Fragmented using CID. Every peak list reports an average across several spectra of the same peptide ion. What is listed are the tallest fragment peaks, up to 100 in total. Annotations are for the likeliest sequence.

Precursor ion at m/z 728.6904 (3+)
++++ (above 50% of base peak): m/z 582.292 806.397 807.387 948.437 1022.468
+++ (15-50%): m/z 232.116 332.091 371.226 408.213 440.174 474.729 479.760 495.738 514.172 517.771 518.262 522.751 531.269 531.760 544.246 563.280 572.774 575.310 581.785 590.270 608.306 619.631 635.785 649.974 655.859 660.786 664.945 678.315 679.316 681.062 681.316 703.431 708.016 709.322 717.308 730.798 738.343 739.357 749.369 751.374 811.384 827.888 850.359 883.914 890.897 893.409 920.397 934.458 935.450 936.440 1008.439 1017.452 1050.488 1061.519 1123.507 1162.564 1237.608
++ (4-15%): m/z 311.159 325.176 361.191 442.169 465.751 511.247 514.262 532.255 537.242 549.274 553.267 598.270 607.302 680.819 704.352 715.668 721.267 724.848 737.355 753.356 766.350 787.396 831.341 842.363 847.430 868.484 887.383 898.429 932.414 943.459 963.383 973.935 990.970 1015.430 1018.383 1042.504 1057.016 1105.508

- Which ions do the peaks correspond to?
  575.310: y4 | 749.369: y6 | 806.397: y7 | 935.450: y8 | 1022.468: y9 | 1123.507: y10 | 893.409: y16++ | 1057.016: y19++ | 737.355: b7 | 948.437: b9 | 474.729: b9++ | 1061.519: b10 | 531.269: b10++ | 1162.564: b11 | 581.785: b11++ | 898.429: b17++ | 371.226: y3-H2O | 1105.508: y10-H2O | 553.267: y10-H2O++ | 827.888: y15-NH3++ | 934.458: y17-NH3++ | 990.970: y18-NH3++ | 522.751: b10-NH3++ | 572.774: b11-H2O++ | 680.819: b13-H2O++ | 681.316: b13-NH3++ | 709.322: b14-H2O++ | 753.356: b15-NH3++ | 807.387: y7 M+1 | 936.440: y8 M+1

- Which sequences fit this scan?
  ADLVNHSPNITSEGSSWEIK (99%)